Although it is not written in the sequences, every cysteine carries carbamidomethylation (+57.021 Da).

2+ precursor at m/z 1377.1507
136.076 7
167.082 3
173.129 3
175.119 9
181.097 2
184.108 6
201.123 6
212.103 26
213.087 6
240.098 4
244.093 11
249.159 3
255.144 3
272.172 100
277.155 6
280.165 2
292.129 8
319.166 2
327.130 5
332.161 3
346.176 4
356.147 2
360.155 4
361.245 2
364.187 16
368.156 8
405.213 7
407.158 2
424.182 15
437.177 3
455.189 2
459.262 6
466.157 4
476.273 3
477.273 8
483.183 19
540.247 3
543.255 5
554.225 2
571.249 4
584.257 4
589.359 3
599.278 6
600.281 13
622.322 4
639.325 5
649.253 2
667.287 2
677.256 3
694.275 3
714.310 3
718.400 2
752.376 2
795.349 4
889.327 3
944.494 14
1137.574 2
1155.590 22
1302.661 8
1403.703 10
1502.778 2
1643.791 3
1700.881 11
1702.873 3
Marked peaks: {"y3 +TLK": 361.245, "y4 +D": 476.273, "y5 +L": 589.359, "y6 +E": 718.400, "y8 +PE": 944.494, "y10 +PN": 1155.590, "y11 +F": 1302.661, "y12 +T": 1403.703, "y13 +V": 1502.778, "y15 +PT": 1700.881, "b2 +[-17.0265]-QQ": 240.098, "b3 +Q": 368.156, "b4 +D": 483.183, "b6 +PN": 694.275, "y10-H2O": 1137.574, "b4-NH3": 466.157, "b6-NH3": 677.256, "b8-NH3": 889.327, "a2": 212.103, "a4": 455.189, "int(DPN)": 327.130, "int(FPT)": 346.176, "int(PEE)": 356.147, "int(PDF)": 360.155, "int(DPNP)": 424.182, "int(PNPDF)": 571.249, "int(PEELD)": 584.257}
Peptide: [-17.0265]-QQQDPNPDFPTVTFPNPEELDTLK - confident
Chemical formula: C123H181N29O43; Theoretical neutral mass: 2752.2868 Da; Precursor error: +0.0 ppm; Matched intensity: 41%; Cleavages seen: 14 of 23; Observed mass: 2752.287 Da

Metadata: Species listed for the study: Spodoptera frugiperda and Trichoplusia ni. Recorded for this sample: strain: Sf21; material: cells; extract: tryptic peptides, high pH reversed-phase prefractionated; method: MaxQuant Andromeda peak list, HCD FTMS. Digestion of the proteins employed trypsin. Processing: isotope clusters collapsed and converted to charge 1; other peaks left as measured.